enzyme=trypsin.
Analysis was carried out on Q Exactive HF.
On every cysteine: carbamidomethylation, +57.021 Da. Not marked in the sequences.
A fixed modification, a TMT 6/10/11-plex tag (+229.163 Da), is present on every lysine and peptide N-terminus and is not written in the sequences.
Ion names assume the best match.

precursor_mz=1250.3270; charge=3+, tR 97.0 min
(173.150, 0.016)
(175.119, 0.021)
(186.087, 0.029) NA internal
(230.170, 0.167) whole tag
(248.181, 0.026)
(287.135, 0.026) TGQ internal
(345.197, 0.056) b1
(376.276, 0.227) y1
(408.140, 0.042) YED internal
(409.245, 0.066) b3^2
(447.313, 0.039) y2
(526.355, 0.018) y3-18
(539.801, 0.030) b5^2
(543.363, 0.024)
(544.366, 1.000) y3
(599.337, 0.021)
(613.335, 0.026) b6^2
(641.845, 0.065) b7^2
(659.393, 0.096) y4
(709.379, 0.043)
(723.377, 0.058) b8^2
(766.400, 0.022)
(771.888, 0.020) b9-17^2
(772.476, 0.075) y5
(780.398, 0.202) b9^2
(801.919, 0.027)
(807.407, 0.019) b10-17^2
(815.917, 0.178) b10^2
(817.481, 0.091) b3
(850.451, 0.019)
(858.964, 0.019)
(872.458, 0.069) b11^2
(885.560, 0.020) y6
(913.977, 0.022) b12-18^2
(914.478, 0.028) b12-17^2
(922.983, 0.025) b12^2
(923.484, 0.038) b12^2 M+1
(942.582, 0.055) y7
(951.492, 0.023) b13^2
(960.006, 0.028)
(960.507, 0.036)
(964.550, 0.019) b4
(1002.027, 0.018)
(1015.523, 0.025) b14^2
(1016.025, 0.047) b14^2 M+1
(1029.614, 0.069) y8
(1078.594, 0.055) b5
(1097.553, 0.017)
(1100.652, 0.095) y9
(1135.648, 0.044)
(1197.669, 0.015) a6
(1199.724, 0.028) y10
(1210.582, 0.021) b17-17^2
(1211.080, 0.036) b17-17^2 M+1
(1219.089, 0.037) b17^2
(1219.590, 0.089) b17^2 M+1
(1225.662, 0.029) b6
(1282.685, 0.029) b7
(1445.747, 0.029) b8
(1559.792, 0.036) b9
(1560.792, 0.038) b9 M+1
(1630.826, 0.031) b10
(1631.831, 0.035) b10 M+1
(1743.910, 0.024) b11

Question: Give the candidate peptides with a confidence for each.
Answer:
#1 DKDFNFGYNALTGQYEDLVASGILDPAK: near certain

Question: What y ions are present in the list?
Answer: y1, y2, y3, y4, y5, y6, y7, y8, y9 and y10.

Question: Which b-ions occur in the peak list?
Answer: b1, b3, b4, b5, b6, b7, b8, b9, b10, b11, b12, b13, b14 and b17.

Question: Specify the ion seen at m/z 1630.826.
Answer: That's b10 at m/z 1630.826, in other words the first 10 residues (DKDFNFGYNA), charge 1+.

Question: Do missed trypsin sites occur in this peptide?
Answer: Cleavage was missed after K2, for a total of 1.